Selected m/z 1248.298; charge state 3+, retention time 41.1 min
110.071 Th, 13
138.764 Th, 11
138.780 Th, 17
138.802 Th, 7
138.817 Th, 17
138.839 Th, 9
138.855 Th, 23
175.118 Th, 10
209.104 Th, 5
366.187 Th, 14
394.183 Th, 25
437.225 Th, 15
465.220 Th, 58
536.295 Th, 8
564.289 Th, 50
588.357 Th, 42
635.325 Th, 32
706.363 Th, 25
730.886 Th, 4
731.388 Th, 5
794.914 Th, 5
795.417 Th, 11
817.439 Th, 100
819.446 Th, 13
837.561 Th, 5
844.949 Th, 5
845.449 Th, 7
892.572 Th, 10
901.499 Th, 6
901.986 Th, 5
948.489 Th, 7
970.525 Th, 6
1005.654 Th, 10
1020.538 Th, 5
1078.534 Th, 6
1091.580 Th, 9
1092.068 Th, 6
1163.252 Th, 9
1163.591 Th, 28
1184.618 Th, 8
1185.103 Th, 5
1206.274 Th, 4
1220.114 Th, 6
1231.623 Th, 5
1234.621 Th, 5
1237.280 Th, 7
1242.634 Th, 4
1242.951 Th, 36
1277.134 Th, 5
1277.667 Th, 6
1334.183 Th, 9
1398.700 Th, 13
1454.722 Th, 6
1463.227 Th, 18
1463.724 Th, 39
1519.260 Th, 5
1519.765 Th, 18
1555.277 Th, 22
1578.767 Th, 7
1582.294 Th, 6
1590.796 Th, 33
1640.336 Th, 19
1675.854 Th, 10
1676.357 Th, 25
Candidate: AGQHAVAALEENNAGEAATHLVQATQALAAMDGISRR (90%)
Modified residues: none
Cleavages seen: 11 of 36
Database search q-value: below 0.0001
Precursor neutral mass: 3741.872 Da
Residues the ladder does not order: A1-H4, E11-V22, A24-D32, G33-R36
Fragment assignments: 110.071 is immonium H | 175.118 is y1 | 366.187 is a4 | 394.183 is b4 | 437.225 is a5 | 465.220 is b5 | 536.295 is y10-18(2+) | 564.289 is b6 | 588.357 is y5 | 635.325 is b7 | 706.363 is b8 | 730.886 is y14(2+) | 731.388 is y14(2+) iso1 | 794.914 is y15(2+) | 819.446 is b9 | 948.489 is b10 | 1519.260 is y29(2+)

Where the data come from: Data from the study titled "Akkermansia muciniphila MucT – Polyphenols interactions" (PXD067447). Sample origin: Akkermansia muciniphila ATCC BAA-835. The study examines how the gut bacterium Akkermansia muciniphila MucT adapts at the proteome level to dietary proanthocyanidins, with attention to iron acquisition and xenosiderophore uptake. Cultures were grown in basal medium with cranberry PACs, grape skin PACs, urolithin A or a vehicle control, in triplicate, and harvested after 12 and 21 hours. Recorded for this sample: strain: MucT (ATCC BAA-835); material: cells; medium: basal medium; treatment: vehicle control; time: 12 h. The proteins underwent trypsin digestion. Fragmentation was carried out by HCD, with Orbitrap Exploris 480 as the instrument.